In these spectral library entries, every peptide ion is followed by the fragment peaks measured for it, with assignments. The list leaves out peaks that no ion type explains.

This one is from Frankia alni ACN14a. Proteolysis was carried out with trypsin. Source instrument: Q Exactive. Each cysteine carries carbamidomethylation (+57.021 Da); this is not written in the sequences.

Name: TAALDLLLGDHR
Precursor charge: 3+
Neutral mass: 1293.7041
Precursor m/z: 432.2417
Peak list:
312.178(1.000) y2
145.097(0.953) a2
597.310(0.558) y5
175.119(0.455) y1
484.225(0.441) y4
173.092(0.428) b2
300.156(0.349) internal ALD
710.393(0.257) y6
938.507(0.174) y8
342.202(0.171) internal LDL
413.241(0.130) internal ALDL
244.129(0.105) b3
110.072(0.095) immonium H
472.239(0.092) b5
823.480(0.088) y7
299.159(0.085) y5 2+
454.231(0.082) b5-H2O
371.192(0.070) internal AALD
567.311(0.070) b6-H2O
294.169(0.064) y2-H2O
155.081(0.058) b2-H2O
585.325(0.036) b6
158.093(0.028) y1-NH3
355.699(0.025) y6 2+
357.213(0.023) b4
455.289(0.022) internal LDLL
Estimated confidence: 99%